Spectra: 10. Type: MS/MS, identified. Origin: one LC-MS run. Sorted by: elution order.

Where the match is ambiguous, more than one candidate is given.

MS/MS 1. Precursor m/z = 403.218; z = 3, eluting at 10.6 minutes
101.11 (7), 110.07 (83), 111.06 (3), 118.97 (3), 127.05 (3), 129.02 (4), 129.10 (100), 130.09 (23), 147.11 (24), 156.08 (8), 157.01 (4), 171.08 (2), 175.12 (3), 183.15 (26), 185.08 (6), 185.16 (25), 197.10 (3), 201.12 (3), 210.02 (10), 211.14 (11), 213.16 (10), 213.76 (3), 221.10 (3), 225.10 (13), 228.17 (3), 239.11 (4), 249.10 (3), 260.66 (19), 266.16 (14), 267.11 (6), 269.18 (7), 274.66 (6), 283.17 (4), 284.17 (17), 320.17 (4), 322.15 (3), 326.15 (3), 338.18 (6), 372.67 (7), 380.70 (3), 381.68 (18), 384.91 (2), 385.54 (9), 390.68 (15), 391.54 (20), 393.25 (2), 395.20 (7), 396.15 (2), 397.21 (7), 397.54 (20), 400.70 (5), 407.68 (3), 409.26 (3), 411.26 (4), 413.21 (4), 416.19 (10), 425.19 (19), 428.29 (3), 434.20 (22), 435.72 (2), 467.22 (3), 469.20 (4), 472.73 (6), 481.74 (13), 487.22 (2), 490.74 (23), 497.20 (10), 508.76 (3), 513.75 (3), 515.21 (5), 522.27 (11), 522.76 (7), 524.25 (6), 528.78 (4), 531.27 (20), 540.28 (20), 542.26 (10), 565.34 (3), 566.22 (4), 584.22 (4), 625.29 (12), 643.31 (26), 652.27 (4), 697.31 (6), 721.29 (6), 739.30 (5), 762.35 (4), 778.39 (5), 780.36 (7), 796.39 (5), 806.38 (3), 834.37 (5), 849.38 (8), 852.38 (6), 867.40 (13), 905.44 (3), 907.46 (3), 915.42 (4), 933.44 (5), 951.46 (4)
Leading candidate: KVLSHTEEHK
Confidence: firm
Peak assignments:
mz,ion
101.11,a1
110.07,immonium H
129.10,y1-H2O
130.09,y1-NH3
147.11,y1
185.16,int. VL-CO
197.10,int. SH-CO
201.12,int. LS
211.14,b2-NH3
213.16,int. VL
221.10,int. HT-H2O
225.10,int. SH
228.17,b2
239.11,int. HT
249.10,int. EH-H2O
266.16,y2-H2O
267.11,int. EH
274.66,b5-NH3 2+
283.17,b5 2+
284.17,y2
320.17,int. LSH-H2O
322.15,y5 2+
326.15,int. SHT
338.18,int. LSH
381.68,y6-H2O 2+
390.68,y6 2+
395.20,y3-H2O
396.15,int. EEH
397.21,p-H2O 3+
397.54,p-NH3 3+
411.26,b4-NH3
413.21,y3
425.19,y7-H2O 2+
428.29,b4
434.20,y7 2+
481.74,y8-H2O 2+
490.74,y8 2+
497.20,int. HTEE
522.27,b9-H2O 2+
522.76,b9-NH3 2+
524.25,y4-H2O
531.27,b9 2+
540.28,y9 2+
542.26,y4
565.34,b5
625.29,y5-H2O
643.31,y5
762.35,y6-H2O
780.36,y6
849.38,y7-H2O
867.40,y7
907.46,b8-NH3

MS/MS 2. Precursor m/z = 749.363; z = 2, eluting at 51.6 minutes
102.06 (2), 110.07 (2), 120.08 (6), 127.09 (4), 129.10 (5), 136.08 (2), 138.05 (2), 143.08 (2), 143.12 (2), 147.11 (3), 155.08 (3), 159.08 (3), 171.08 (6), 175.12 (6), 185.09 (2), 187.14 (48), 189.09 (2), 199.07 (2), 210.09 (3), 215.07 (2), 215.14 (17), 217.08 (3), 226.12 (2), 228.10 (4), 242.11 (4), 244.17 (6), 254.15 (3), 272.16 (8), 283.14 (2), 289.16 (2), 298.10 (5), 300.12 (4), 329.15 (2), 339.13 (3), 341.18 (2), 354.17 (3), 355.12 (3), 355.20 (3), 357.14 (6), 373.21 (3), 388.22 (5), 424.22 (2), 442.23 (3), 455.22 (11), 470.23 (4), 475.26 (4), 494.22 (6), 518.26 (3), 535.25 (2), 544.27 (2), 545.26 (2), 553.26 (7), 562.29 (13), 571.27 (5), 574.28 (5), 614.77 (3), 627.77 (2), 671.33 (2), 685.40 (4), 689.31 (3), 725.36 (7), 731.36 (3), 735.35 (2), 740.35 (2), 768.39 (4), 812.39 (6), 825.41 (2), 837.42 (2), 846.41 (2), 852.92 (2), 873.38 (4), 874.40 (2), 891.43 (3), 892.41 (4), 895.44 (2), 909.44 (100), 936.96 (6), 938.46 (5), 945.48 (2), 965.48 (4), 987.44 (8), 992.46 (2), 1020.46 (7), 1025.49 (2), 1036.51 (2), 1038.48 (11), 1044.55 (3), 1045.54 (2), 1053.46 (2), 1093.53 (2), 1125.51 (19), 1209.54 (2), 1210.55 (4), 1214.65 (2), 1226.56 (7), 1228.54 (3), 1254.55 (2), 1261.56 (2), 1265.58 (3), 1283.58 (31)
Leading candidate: TLGTSEPSYSSVNR
Confidence: firm
Peak assignments:
mz,ion
102.06,immonium E
136.08,immonium Y
159.08,int. GT
171.08,int. TS-H2O
175.12,y1
185.09,int. PS
187.14,a2
189.09,int. TS
199.07,int. SE-H2O
215.14,b2
217.08,int. SE
244.17,a3
254.15,b3-H2O
272.16,b3
289.16,y2
355.20,b4-H2O
373.21,b4
442.23,b5-H2O
455.22,y8 2+
475.26,y4
562.29,y5
571.27,b6-H2O
725.36,y6
812.39,y7
891.43,y8-H2O
892.41,y8-NH3
909.44,y8
1038.48,y9
1125.51,y10
1226.56,y11
1265.58,y12-H2O
1283.58,y12

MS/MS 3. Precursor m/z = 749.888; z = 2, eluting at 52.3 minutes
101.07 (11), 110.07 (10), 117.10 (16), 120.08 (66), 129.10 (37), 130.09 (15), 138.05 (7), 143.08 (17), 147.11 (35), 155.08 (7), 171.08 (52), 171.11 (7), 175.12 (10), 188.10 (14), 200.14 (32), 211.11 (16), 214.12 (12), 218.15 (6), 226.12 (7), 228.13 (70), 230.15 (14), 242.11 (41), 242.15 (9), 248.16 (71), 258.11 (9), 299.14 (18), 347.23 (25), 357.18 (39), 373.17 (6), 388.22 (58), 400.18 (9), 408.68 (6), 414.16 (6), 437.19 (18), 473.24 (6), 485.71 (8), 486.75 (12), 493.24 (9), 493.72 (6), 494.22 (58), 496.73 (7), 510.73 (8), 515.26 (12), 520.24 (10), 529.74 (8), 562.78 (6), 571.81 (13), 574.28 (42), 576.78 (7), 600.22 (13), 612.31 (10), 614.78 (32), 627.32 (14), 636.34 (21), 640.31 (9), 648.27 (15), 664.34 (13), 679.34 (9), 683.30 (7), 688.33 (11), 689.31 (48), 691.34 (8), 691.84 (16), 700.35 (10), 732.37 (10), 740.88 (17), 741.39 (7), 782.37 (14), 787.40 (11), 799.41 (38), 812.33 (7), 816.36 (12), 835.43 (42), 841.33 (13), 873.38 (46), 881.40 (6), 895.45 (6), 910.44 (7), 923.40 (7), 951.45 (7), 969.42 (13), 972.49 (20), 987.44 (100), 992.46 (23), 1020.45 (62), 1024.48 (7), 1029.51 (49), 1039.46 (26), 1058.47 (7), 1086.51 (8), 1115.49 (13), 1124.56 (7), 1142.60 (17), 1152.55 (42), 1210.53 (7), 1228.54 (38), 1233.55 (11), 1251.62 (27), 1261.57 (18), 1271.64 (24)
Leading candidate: VQELGHGC[Carbamidomethyl]SALVTK
Confidence: firm
Peak assignments:
mz,ion
101.07,immonium Q
110.07,immonium H
129.10,y1-H2O
130.09,y1-NH3
147.11,y1
200.14,a2
211.11,b2-NH3
228.13,b2
230.15,y2-H2O
248.16,y2
347.23,y3
357.18,b3
486.75,y9 2+
515.26,y10 2+
520.24,b10 2+
571.81,y11 2+
576.78,b11 2+
627.32,y12-H2O 2+
664.34,b6
691.34,y13-H2O 2+
691.84,y13-NH3 2+
700.35,y13 2+
740.88,p-H2O 2+
835.43,y8
881.40,b8
972.49,y9
1029.51,y10
1039.46,b10
1142.60,y11
1152.55,b11
1251.62,b12
1271.64,y12

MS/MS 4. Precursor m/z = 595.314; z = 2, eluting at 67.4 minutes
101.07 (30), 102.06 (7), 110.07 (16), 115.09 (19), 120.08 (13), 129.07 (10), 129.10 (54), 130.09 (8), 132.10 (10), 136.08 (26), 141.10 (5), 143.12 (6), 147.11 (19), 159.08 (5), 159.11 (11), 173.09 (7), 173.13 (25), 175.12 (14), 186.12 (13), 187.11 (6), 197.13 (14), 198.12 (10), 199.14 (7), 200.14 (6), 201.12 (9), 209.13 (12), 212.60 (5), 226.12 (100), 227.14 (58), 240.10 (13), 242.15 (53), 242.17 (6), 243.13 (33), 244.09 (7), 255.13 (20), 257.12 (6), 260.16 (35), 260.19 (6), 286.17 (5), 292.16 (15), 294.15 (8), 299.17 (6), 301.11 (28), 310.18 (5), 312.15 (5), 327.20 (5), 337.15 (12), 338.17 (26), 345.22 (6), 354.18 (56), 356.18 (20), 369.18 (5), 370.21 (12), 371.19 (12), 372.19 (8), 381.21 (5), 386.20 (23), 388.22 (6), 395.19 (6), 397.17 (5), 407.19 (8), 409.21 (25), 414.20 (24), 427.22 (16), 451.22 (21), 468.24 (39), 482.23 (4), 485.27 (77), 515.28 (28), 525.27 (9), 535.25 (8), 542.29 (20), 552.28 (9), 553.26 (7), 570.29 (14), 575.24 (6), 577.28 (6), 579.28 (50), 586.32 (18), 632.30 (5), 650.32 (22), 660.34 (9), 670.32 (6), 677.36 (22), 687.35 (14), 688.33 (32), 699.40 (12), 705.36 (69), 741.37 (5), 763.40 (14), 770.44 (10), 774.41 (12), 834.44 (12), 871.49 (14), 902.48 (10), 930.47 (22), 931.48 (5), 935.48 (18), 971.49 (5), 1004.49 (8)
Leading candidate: YKDQGIPQQL
Confidence: firm
Peak assignments:
mz,ion
101.07,immonium Q
132.10,y1
136.08,immonium Y
242.15,y2-H2O
243.13,y2-NH3
260.16,y2
292.16,b2
299.17,int. QGI
301.11,int. DQG
354.18,int. PQQ
370.21,y3-H2O
371.19,y3-NH3
372.19,int. KDQ
388.22,y3
407.19,b3
414.20,int. DQGI
468.24,y4-NH3
485.27,y4
535.25,b4
575.24,b5-NH3
677.36,a6
687.35,b6-H2O
688.33,b6-NH3
705.36,b6
902.48,a8
930.47,b8

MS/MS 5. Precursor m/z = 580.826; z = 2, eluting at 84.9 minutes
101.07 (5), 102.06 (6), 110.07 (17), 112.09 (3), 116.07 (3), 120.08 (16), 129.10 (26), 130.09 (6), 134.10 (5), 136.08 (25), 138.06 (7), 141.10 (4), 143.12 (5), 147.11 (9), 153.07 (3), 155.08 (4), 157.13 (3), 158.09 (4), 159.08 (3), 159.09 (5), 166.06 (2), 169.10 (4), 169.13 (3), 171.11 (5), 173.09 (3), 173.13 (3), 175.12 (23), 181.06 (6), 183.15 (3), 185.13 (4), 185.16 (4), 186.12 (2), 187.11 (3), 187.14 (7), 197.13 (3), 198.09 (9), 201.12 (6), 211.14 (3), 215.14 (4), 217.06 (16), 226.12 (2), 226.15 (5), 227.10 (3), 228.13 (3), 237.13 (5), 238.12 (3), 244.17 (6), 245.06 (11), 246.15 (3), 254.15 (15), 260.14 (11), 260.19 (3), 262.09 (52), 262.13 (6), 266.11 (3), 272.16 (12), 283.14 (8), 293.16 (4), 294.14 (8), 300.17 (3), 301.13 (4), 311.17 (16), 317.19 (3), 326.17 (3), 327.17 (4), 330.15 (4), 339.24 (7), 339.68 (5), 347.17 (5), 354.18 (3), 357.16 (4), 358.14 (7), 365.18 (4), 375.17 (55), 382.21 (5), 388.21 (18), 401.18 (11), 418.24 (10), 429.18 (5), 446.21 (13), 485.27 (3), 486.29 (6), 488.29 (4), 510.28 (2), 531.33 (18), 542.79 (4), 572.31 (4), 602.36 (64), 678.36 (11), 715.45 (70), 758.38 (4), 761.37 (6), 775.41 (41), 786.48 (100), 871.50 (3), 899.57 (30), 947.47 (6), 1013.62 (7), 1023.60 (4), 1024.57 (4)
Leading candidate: M[Oxidation]NLAIALTAAR
Confidence: firm
Peak assignments:
mz,ion
112.09,immonium R-NH3
155.08,int. TA-H2O
157.13,int. LA-CO
158.09,y1-NH3
173.09,int. TA
175.12,y1
185.13,int. LA
187.14,int. LT-CO
197.13,int. LT-H2O
198.09,b2-CH4SO
215.14,int. LT
228.13,int. NL
245.06,b2-NH3
246.15,y2
262.09,b2
300.17,y3-NH3
311.17,b3-CH4SO
317.19,y3
347.17,a3
357.16,b3-H2O
358.14,b3-NH3
375.17,b3
382.21,b4-CH4SO
418.24,y4
429.18,b4-NH3
446.21,b4
531.33,y5
572.31,p-NH3 2+
602.36,y6
715.45,y7
786.48,y8
899.57,y9
1013.62,y10

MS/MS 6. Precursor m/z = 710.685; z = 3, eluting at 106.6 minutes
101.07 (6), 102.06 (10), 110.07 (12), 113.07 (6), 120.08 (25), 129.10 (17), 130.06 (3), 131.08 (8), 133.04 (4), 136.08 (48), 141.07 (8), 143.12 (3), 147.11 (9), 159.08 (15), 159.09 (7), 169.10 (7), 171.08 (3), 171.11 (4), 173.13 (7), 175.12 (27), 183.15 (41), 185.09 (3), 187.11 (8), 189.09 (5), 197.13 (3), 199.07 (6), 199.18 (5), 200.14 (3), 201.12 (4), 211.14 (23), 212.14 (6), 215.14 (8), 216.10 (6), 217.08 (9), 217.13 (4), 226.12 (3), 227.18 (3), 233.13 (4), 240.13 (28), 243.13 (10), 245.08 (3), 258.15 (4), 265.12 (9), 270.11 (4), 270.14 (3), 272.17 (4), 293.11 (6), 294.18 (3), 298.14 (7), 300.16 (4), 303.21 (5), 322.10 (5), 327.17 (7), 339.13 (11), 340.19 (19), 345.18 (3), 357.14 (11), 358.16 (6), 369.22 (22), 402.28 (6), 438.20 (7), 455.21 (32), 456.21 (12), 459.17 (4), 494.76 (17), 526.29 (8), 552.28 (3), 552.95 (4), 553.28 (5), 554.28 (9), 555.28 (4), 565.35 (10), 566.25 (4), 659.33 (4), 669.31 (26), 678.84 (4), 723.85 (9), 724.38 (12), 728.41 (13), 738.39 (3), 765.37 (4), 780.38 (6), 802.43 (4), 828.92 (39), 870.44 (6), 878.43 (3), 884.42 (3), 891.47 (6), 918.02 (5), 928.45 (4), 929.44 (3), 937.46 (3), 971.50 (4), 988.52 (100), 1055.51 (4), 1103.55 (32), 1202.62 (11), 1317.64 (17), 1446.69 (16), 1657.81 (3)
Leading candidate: GTVSEPLEDVDPYYYVKR
Confidence: firm
Peak assignments:
mz,ion
102.06,immonium E
131.08,a2
136.08,immonium Y
141.07,b2-H2O
159.08,b2
169.10,int. VS-H2O
173.13,int. TV-CO
175.12,y1
183.15,int. PL-CO
187.11,int. VS
189.09,int. SE-CO
199.07,int. SE-H2O
201.12,int. TV
211.14,int. PL
215.14,int. LE-CO
217.08,int. SE
240.13,b3-H2O
243.13,int. LE
245.08,int. ED
258.15,b3
303.21,y2
327.17,b4-H2O
340.19,int. EPL
345.18,b4
402.28,y3
455.21,int. PLED
456.21,b5-H2O
459.17,int. EDVD
494.76,y7 2+
552.28,y8 2+
554.28,int. PLEDV
565.35,y4
659.33,y10 2+
669.31,int. PLEDVD
723.85,y11 2+
728.41,y5
780.38,y12 2+
828.92,y13 2+
884.42,y14-H2O 2+
891.47,y6
971.50,y7-NH3
988.52,y7
1103.55,y8
1202.62,y9
1317.64,y10
1446.69,y11

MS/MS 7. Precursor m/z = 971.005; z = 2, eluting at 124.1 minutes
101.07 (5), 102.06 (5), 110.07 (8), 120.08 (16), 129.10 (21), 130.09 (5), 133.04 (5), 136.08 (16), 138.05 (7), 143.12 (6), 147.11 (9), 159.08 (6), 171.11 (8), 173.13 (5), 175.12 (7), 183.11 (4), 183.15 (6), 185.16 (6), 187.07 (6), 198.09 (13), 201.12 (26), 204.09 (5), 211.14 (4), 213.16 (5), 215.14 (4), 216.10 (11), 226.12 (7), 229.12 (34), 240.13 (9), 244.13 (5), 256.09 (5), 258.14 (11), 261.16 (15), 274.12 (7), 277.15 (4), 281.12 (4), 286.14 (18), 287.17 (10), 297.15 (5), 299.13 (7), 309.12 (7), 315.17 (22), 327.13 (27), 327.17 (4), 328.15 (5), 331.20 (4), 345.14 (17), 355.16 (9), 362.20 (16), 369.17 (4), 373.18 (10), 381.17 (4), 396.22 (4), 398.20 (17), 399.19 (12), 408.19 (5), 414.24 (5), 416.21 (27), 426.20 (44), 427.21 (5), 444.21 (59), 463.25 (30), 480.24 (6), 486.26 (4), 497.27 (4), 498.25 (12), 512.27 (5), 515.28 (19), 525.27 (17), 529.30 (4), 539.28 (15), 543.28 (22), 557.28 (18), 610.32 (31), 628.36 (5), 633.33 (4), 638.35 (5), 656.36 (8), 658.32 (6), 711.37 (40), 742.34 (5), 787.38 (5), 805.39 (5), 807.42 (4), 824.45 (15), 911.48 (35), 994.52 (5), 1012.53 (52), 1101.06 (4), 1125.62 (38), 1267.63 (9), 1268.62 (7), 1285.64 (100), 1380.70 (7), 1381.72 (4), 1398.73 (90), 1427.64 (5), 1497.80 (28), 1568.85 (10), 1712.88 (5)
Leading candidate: VEGSAVIC[Carbamidomethyl]LTSLTFTTNK
Confidence: firm
Peak assignments:
mz,ion
102.06,immonium E
120.08,immonium F
129.10,y1-H2O
130.09,y1-NH3
133.04,immonium C(cam)
143.12,int. AV-CO
147.11,y1
159.08,int. SA
171.11,int. AV
185.16,int. VI-CO
187.07,int. EG
198.09,int. TN-H2O
201.12,a2
213.16,int. VI
215.14,int. LT
216.10,int. TN
229.12,b2
244.13,y2-NH3
258.14,a3
261.16,y2
274.12,int. IC[Carbamidomethyl]
286.14,b3
315.17,int. GSAV
345.14,int. EGSA
355.16,b4-H2O
362.20,y3
373.18,b4
416.21,a5
426.20,b5-H2O
444.21,b5
463.25,y4
515.28,a6
525.27,b6-H2O
543.28,b6
610.32,y5
638.35,b7-H2O
656.36,b7
711.37,y6
807.42,y7-NH3
824.45,y7
911.48,y8
994.52,y9-H2O
1012.53,y9
1125.62,y10
1267.63,y11-H2O
1268.62,y11-NH3
1285.64,y11
1398.73,y12
1497.80,y13
1568.85,y14
1712.88,y16

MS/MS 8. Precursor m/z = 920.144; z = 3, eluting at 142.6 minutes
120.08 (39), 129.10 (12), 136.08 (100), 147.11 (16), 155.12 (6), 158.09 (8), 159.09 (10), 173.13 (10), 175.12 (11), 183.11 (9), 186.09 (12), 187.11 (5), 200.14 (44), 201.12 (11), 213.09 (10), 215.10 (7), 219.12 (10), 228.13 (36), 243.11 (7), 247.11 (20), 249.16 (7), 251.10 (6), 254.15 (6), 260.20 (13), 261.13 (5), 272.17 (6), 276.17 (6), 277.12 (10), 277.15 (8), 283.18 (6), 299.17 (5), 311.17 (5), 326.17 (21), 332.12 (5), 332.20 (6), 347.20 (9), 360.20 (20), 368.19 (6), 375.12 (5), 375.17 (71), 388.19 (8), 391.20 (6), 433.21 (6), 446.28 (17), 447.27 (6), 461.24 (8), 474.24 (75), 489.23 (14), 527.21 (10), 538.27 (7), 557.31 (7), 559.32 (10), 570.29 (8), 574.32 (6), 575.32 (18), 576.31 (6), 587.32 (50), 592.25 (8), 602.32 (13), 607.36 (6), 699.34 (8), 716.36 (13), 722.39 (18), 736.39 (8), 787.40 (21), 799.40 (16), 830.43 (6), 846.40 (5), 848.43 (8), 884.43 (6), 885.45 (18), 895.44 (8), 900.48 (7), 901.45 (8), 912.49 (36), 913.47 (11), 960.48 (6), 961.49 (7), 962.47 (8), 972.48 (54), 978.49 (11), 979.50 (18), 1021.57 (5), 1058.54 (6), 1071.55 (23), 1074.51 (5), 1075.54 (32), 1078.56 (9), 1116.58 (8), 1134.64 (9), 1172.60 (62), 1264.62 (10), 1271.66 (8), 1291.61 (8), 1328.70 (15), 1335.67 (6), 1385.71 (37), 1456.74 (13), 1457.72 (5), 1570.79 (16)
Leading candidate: NIM[Oxidation]VIPDLYLNAGGVTVSYFEWLK
Confidence: firm
Peak assignments:
mz,ion
120.08,immonium F
129.10,y1-H2O
136.08,immonium Y
147.11,y1
158.09,int. NA-CO
159.09,immonium W
173.13,int. VT-CO
183.11,int. VT-H2O
186.09,int. NA
187.11,int. VS
200.14,a2
201.12,int. VT
213.09,int. PD
219.12,int. M[Oxidation]V-CO
228.13,b2
243.11,int. NAG
247.11,int. M[Oxidation]V
249.16,int. LY-CO
251.10,int. SY
260.20,y2
261.13,int. IM[Oxidation]
277.12,int. FE
277.15,int. LY
299.17,int. LNA
311.17,b3-CH4SO
326.17,int. IPD
360.20,int. IM[Oxidation]V
375.17,b3
391.20,int. YLN
446.28,y3
474.24,b4
489.23,int. PDLY
527.21,int. SYFE
557.31,y4-H2O
559.32,a5
570.29,b5-NH3
575.32,y4
587.32,b5
602.32,int. PDLYL
722.39,y5
799.40,b7
885.45,y6
912.49,b8
972.48,y7
1058.54,b9-NH3
1071.55,y8
1075.54,b9
1172.60,y9
1271.66,y10
1328.70,y11
1385.71,y12
1456.74,y13
1570.79,y14
Likely also present: APSYGAGELLDFSLADAVNQEFLATR, charge 3, m/z 919.12; its peaks: y1 175.12, y2 276.17, y3 347.20, y5 607.36, b9 846.40, y8 978.49, b11 1074.51

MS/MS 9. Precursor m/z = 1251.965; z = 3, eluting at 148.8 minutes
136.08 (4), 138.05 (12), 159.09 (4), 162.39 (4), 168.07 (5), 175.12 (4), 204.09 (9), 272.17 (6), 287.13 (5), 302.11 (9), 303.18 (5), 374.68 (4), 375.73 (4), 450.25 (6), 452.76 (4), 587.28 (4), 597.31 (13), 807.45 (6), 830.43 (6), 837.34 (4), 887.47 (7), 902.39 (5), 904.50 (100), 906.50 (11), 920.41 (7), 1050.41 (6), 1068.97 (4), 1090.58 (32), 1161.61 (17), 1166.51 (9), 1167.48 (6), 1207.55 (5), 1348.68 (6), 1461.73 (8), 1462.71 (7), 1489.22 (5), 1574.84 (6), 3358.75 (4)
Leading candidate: ELGGFTEDAM[Oxidation]VPLGLYTGQLALNWAWPPIFFGAR
Confidence: good
Peak assignments:
mz,ion
136.08,immonium Y
159.09,immonium W
175.12,y1
287.13,int. TGQ
303.18,y3
450.25,y4
452.76,y8 2+
587.28,b6-H2O
597.31,y5
807.45,y7
887.47,y8-NH3
902.39,b9-H2O
904.50,y8
920.41,b9
1090.58,y9
1161.61,y10
1166.51,b11
1461.73,y12
1574.84,y13

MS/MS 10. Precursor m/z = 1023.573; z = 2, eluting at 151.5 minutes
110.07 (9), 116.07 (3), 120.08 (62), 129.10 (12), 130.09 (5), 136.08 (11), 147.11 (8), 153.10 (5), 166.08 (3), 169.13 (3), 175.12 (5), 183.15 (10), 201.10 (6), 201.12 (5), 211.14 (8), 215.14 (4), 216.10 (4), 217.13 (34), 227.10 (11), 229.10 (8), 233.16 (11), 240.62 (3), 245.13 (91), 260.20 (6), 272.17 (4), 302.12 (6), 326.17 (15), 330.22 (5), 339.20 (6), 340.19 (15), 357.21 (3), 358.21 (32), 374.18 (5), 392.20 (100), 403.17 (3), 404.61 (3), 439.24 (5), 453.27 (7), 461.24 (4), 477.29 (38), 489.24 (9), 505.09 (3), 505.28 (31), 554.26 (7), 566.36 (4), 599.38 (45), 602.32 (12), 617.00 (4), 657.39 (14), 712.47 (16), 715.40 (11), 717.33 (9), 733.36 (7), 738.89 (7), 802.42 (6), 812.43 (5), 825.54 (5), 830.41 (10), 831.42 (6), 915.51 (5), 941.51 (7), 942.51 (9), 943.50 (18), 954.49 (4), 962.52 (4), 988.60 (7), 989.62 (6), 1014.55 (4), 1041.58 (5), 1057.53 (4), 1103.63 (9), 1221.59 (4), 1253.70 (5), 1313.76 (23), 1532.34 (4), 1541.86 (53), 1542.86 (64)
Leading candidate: FPFIPMPLDYILPELLK
Confidence: firm
Peak assignments:
mz,ion
120.08,immonium F
129.10,y1-H2O
130.09,y1-NH3
136.08,immonium Y
147.11,y1
183.15,int. IP-CO
201.10,int. PM-CO
211.14,int. IP
217.13,a2
227.10,int. PE
229.10,int. PM
245.13,b2
260.20,y2
326.17,int. PLD
340.19,int. LPE
358.21,int. PFI
374.18,b3-H2O
392.20,b3
453.27,int. ILPE
477.29,a4
489.24,int. PLDY
505.28,b4
554.26,int. PMPLD
599.38,y5
602.32,int. PLDYI
657.39,y11 2+
712.47,y6
715.40,int. PLDYIL
733.36,b6
812.43,b7-H2O
825.54,y7
941.51,y16-NH3 2+
943.50,b8
988.60,y8
1014.55,p-H2O 2+
1103.63,y9
1221.59,b10
1313.76,y11
1541.86,y13
1542.86,y13 isotope

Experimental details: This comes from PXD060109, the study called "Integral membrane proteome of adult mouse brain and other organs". The sample was taken from Mus musculus. Digestion: trypsin.